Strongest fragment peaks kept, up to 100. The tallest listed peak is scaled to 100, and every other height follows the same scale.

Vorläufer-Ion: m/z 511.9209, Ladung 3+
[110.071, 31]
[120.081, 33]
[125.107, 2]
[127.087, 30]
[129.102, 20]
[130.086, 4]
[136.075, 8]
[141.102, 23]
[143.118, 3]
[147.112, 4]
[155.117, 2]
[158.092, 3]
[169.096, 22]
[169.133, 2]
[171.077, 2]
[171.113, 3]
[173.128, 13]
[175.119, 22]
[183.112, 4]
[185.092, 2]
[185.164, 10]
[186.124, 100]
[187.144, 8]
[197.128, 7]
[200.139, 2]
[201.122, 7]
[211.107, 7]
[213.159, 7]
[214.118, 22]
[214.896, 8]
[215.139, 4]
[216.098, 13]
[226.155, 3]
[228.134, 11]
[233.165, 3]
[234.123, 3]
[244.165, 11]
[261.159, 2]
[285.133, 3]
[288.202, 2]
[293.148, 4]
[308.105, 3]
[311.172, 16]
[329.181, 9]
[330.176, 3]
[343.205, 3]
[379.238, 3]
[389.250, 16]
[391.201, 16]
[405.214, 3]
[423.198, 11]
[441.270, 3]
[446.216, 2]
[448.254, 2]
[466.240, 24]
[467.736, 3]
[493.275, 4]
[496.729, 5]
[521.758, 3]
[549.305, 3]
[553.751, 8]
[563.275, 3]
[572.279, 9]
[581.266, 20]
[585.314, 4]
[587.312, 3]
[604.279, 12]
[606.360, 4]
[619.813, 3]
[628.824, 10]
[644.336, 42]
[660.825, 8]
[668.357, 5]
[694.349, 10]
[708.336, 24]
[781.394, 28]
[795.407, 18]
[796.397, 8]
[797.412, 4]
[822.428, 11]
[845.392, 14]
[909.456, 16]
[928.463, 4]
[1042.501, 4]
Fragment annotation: 110.071 -> H immonium, 120.081 -> F immonium, 158.092 -> y1-NH3, 175.119 -> y1, 186.124 -> a2, 214.118 -> b2, 311.172 -> int LTN-H2O, 329.181 -> int LTN, 389.250 -> y3, 391.201 -> y7-CH4SO²⁺, 423.198 -> y7²⁺, 496.729 -> y8²⁺, 521.758 -> y9-CH4SO²⁺, 553.751 -> y9²⁺, 572.279 -> y10-CH4SO²⁺, 587.312 -> y5-CH4SO, 604.279 -> y10²⁺, 628.824 -> y11-CH4SO²⁺, 644.336 -> y6-CH4SO, 660.825 -> y11²⁺, 708.336 -> y6, 781.394 -> y7-CH4SO, 845.392 -> y7, 928.463 -> y8-CH4SO, 1042.501 -> y9-CH4SO
Rank 1: NVLTNFHGM(+15.99)DLTR [firm]
Chemical formula: C65H104N20O21S
Calculated monoisotopic mass: 1532.7406 Da
Mass error: +0.2 ppm
Matched intensity: 52%
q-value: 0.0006
From protein: Small ribosomal subunit protein eS1 (DPMN_115966, A0A9D4KNV9)
Position in protein: 95-107
Protein's organism: Dreissena polymorpha
Precursor neutral mass: 1532.741 Da

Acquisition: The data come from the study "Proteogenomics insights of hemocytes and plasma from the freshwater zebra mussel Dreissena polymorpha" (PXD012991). The sample was taken from Dreissena polymorpha. The enzyme used for digestion was trypsin. Acquisition instrument: Q Exactive.